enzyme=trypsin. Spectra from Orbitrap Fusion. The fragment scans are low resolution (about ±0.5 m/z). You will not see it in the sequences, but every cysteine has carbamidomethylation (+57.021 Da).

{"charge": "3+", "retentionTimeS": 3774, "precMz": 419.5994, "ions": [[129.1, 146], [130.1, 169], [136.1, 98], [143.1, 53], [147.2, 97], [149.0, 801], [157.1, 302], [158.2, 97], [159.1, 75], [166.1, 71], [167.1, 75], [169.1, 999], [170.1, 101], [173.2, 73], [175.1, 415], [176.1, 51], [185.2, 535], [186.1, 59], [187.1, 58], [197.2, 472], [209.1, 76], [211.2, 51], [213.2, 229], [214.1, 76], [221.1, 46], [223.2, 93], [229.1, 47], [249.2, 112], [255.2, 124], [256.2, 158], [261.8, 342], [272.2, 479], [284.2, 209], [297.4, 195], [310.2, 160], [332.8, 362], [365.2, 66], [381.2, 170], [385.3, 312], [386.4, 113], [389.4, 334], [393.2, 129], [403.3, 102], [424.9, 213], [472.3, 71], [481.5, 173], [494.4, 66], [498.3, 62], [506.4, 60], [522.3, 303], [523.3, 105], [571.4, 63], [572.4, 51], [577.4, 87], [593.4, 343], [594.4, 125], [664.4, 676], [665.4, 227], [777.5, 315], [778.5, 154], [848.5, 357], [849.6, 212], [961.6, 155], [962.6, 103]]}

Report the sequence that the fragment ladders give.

Precursor neutral mass is 1255.776 Da (m/z 419.5994, charge state 3+).

Reading the y ions from the C-terminus, with water plus a proton (19.018) as the start:
y1 175.1: +156.1 = R
y2 272.2: +97.1 = P
y3 385.3: +113.1 = L/I
y4 522.3: +137.0 = H
y6 664.4: +142.1 = tentatively A + A
y7 777.5: +113.1 = L/I
y8 848.5: +71.0 = A
y9 961.6: +113.1 = L/I
Between the last y ion and the whole peptide (MH+): 295.2 = an unassigned stretch

Together the steps give <295.2>LAL<142.1>HLPR, with each open stretch written as its mass. I and L are not distinguished.

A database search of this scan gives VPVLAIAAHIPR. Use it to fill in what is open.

Gap 295.2 -> VPV (295.190)
Gap 142.1 -> AA (142.074)
Whole peptide: calculated 1255.776 Da, measured 1255.776.

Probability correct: 0.99
Peak labels: y1-H2O 157.1; a2 169.1; y1 175.1; b2 197.2; y2-NH3 255.2; y4++ 261.8; y2 272.2; b6++ or y5++ 297.4; y6++ or b7++ 332.8; y3 385.3; y3 M+1 386.4; y7++ 389.4; y8++ 424.9; y9++ 481.5; y4 522.3; y4 M+1 523.3; y5 or b6 593.4; y6 664.4; y6 M+1 665.4; y7 777.5; y7 M+1 778.5; y8 848.5; y8 M+1 849.6; y9 961.6; y9 M+1 962.6